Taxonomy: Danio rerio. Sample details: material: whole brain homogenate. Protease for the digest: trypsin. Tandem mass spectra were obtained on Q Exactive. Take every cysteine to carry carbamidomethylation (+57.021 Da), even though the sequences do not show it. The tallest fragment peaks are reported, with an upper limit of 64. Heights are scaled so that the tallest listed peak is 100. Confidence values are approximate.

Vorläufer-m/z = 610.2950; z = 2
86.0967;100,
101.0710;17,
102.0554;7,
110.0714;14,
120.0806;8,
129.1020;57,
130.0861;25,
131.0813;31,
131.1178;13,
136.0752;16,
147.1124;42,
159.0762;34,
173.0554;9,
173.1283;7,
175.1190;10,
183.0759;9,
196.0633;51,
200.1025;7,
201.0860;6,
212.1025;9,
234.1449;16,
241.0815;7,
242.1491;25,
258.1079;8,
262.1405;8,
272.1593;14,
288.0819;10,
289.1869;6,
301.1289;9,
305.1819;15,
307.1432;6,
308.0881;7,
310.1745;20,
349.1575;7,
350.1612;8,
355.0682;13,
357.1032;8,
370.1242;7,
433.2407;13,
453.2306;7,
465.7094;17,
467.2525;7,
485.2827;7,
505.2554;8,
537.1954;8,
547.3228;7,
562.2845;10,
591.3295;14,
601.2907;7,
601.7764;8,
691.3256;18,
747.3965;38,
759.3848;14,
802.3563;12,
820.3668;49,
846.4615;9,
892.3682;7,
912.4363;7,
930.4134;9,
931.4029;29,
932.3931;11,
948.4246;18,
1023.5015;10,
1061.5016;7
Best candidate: SALQEEEQASK, secure
Monoisotopic mass: 1218.5728 Da; Mass error: +2.2 ppm; Explained intensity: 59%; Backbone bonds with an ion: 9 of 10; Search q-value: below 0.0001; Residues the ladder does not order: S1-A2
Peak identities:
86.0967 imm. L/I
101.0710 imm. Q
102.0554 imm. E
129.1020 y1-H2O
130.0861 y1-NH3
131.0813 a2
147.1124 y1
159.0762 b2
200.1025 internal QA
234.1449 y2
242.1491 internal LQ
258.1079 internal QE
272.1593 b3
305.1819 y3
433.2407 y4
465.7094 y8-H2O^2+
562.2845 y5
601.2907 parent-H2O^2+
601.7764 parent-NH3^2+
691.3256 y6
802.3563 y7-H2O
820.3668 y7
930.4134 y8-H2O
931.4029 y8-NH3
948.4246 y8
1061.5016 y9